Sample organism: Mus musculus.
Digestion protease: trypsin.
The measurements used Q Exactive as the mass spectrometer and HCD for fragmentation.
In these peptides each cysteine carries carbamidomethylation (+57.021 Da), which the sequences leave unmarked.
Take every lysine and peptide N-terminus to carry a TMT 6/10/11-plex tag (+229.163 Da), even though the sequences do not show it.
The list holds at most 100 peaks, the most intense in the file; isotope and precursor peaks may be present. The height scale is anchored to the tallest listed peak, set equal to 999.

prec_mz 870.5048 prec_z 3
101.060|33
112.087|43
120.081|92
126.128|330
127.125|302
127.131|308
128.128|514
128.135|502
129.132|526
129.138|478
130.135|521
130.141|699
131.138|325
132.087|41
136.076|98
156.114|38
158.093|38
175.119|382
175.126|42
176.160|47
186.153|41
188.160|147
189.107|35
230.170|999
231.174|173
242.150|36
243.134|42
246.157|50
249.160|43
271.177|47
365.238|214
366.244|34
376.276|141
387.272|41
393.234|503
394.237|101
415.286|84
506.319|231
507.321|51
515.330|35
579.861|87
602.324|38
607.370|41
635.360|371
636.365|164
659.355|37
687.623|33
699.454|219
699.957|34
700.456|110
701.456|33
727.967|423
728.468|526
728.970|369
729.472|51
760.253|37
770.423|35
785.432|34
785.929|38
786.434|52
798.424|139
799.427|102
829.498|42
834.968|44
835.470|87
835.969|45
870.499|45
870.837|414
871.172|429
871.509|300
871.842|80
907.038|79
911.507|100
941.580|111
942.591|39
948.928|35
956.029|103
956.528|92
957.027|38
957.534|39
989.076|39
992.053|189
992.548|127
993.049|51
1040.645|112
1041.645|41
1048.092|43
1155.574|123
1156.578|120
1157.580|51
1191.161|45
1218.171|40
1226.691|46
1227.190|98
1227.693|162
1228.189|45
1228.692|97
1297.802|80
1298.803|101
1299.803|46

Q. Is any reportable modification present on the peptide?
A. No modifications to list.

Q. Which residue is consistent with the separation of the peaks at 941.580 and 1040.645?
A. The spacing comes out at 99.065. That corresponds to valine (V), residue mass 99.068.

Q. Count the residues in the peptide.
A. 18 amino acid residues.

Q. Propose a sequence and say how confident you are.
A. YLEYLEDGKVLEALQVLR, probability 0.99

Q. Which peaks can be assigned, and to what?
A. 112.087: immonium R-NH3; 126.128: tag reporter; 127.125: tag reporter; 127.131: tag reporter; 128.128: tag reporter; 128.135: tag reporter; 129.132: tag reporter; 129.138: tag reporter; 130.135: tag reporter; 130.141: tag reporter; 131.138: tag reporter; 136.076: immonium Y; 158.093: y1-NH3; 175.119: y1; 230.170: whole tag; 231.174: whole tag isotope; 242.150: internal LQ; 243.134: internal LE; 271.177: y2-NH3; 365.238: a1; 366.244: a1 isotope; 387.272: y3; 393.234: b1; 394.237: b1 isotope; 415.286: internal GK; 506.319: b2; 507.321: b2 isotope; 515.330: y4; 607.370: a3; 635.360: b3; 636.365: b3 isotope; 659.355: internal EDGK; 699.454: y6; 700.456: y6 isotope; 701.456: y6 2nd isotope; 727.967: y11++; 728.468: y11++ isotope; 728.970: y11++ 2nd isotope; 729.472: y11++ 3rd isotope; 785.432: b9++; 785.929: b9++ isotope; 786.434: b9++ 2nd isotope; 798.424: b4; 799.427: b4 isotope; 834.968: b10++; 835.470: b10++ isotope; 835.969: b10++ 2nd isotope; 870.499: parent+++; 911.507: b5; 941.580: y8; 942.591: y8 isotope; 956.029: b12++; 956.528: b12++ isotope; 957.027: b12++ 2nd isotope; 957.534: b12++ 3rd isotope; 1040.645: y9; 1041.645: y9 isotope; 1048.092: b14++; 1155.574: b7; 1156.578: b7 isotope; 1157.580: b7 2nd isotope

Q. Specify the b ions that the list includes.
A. b1, b2, b3, b4, b5, b7, b9, b10, b12 and b14.

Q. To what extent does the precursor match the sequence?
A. Taking 870.5033 as the calculated m/z, the error equals +1.7 ppm.

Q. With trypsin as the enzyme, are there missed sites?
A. Total missed: 1 (after K9).

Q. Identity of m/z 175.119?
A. m/z 175.119 represents y1, namely the last residue (R), charge 1+.